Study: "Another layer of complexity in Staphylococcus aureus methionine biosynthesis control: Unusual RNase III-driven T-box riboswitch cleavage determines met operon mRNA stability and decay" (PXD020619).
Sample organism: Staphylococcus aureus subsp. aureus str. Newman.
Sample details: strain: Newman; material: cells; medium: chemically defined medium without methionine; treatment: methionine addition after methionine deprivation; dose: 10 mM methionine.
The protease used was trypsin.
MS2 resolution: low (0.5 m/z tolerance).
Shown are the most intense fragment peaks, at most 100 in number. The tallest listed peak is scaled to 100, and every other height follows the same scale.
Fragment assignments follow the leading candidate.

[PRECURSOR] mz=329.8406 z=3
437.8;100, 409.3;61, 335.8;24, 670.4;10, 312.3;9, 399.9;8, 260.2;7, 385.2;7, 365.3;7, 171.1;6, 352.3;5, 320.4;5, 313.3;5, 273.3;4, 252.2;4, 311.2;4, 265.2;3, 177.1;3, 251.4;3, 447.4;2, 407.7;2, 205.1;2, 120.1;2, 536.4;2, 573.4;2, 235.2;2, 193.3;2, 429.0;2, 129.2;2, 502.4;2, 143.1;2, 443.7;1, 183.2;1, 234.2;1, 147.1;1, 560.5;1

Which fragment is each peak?
365.3 y3 | 502.4 y4 | 573.4 y5 | 670.4 y6 | 335.8 y6^2+ | 409.3 y7^2+ | 437.8 y8^2+ | 171.1 b2 | 312.3 b6^2+ | 120.1 imm F

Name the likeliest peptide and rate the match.
LGFPAHMSK (0.99)

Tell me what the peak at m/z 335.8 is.
At m/z 335.8: y6^2+, corresponding to the last 6 residues (PAHMSK), charge 2+.

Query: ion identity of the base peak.
Ion: y8^2+. m/z: 437.8. Corresponds to the last 8 residues (GFPAHMSK), charge 2+.

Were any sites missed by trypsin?
Missed sites: 0.

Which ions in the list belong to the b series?
b2 and b6.